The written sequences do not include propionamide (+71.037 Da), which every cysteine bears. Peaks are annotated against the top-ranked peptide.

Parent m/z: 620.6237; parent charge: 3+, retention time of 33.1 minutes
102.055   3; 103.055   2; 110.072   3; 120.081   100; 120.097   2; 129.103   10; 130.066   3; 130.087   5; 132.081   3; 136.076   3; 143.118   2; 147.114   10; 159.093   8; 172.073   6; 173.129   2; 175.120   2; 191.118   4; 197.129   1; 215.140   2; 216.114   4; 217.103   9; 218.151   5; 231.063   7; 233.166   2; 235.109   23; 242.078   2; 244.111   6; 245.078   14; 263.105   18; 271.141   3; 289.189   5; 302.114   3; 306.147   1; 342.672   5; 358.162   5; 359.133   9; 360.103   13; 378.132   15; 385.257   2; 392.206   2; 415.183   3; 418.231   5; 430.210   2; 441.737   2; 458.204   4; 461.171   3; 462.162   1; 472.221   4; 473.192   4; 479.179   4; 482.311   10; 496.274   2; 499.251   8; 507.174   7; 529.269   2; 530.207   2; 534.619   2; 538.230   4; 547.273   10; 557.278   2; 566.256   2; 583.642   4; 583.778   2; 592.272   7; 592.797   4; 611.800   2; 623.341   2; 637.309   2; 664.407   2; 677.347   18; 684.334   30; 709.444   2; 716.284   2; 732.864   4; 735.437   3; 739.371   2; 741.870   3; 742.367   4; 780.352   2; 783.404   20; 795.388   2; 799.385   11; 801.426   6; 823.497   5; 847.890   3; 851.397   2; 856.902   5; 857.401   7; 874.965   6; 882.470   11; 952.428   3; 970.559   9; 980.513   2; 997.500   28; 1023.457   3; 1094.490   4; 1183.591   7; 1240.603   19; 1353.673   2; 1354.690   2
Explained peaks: 147.114 = y1 +K | 218.151 = y2 +A | 289.189 = y3 +A | 418.231 = y4 +E | 547.273 = y5 +E | 684.334 = y6 +H | 342.672 = y6++ | 783.404 = y7 +V | 392.206 = y7++ | 882.470 = y8 +V | 441.737 = y8++ | 997.500 = y9 +D | 499.251 = y9++ | 1183.591 = y10 +W | 1240.603 = y11 +G | 1353.673 = y12 +L | 677.347 = y12++ | 741.870 = y13++ +E | 799.385 = y14++ +D | 856.902 = y15++ +D | 263.105 = b2 +FD | 378.132 = b3 +D | 507.174 = b4 +E | 129.103 = y1-H2O | 130.087 = y1-NH3 | 529.269 = y5-H2O | 583.778 = y10-NH3++ | 611.800 = y11-H2O++ | 732.864 = y13-H2O++ | 847.890 = y15-H2O++ | 235.109 = a2 | 479.179 = a4 | 216.114 = GW-CO internal | 231.063 = DD internal | 244.111 = GW internal | 245.078 = DE internal | 302.114 = WD internal | 358.162 = DEL internal | 360.103 = DDE internal | 415.183 = DELG internal | 458.204 = GWDV internal | 472.221 = LGWD internal | 473.192 = DDEL internal | 102.055 = imm E | 110.072 = imm H | 120.081 = imm F | 159.093 = imm W | 742.367 = y13++ isotope | 857.401 = y15++ isotope
Possible peptides:
#1 FDDELGWDVVHEEAAK: confident, 99%
Calculated mass: 1858.8374 Da
Protein: Flavorubredoxin (SAMN02745219_01640, A0A1M6G5M6)
Observed mass: 1858.849 Da
Order taken from the database: none

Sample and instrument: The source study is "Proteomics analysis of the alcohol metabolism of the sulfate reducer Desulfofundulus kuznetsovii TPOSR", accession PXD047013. The sample was obtained from Desulfofundulus sp. TPOSR. Recorded for this sample: strain: TPOSR (DSM 110707); genome: GCF_011393055.1; material: cells; treatment: lactate (20 mM) as electron donor; time: mid-exponential phase. Proteolysis was carried out with trypsin. Acquired on Orbitrap Exploris 480 with HCD.